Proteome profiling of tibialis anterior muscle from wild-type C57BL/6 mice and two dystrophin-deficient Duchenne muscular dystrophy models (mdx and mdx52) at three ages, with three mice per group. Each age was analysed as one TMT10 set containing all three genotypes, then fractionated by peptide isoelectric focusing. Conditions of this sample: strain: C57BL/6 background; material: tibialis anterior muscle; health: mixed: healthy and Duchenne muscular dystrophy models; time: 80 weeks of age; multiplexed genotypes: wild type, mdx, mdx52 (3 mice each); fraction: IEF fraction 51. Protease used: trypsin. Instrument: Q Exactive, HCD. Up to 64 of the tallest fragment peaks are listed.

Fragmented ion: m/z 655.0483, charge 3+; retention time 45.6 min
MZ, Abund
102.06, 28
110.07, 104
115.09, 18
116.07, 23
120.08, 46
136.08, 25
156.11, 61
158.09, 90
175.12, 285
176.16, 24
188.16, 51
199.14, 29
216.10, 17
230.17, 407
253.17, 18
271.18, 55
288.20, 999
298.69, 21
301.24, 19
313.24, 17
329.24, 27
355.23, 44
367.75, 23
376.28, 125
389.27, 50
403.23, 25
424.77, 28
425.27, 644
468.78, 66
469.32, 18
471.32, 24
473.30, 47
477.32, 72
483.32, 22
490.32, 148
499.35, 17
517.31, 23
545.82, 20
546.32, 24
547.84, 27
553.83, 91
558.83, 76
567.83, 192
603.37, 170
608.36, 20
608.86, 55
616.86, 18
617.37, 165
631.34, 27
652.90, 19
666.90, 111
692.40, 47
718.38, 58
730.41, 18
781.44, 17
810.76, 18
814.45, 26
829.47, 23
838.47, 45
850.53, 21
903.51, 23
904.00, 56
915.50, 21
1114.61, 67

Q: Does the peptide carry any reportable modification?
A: Yes. To be listed: a TMT 6/10/11-plex tag on the N-terminus and a TMT 6/10/11-plex tag on K2.

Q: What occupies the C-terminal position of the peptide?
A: R, that is, arginine.

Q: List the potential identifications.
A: [TMT6plex]-FK[TMT6plex]DSPTVVVEDLR
Probability correct: 0.99

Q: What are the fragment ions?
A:
y(2) 288.20
b(3)++ 425.27
tag ion 230.17
y(1) 175.12
b(6)++ 567.83
b(7)++ 617.37
b(8)++ 666.90
y(1)-NH3 158.09
b(6)-H2O++ 558.83
y(10) 1114.61
b(4)++ 468.78
y(2)-NH3 271.18
internal K[TMT6plex]D 473.30
Imm-F 120.08
b(11)++ 838.47
internal VV 199.14
Imm-E 102.06
y(5) 631.34
y(3) 403.23
b(2)++ 367.75
y(7) 829.47
b(5)++ 517.31
b(7)-H2O++ 608.36
y(6) 730.41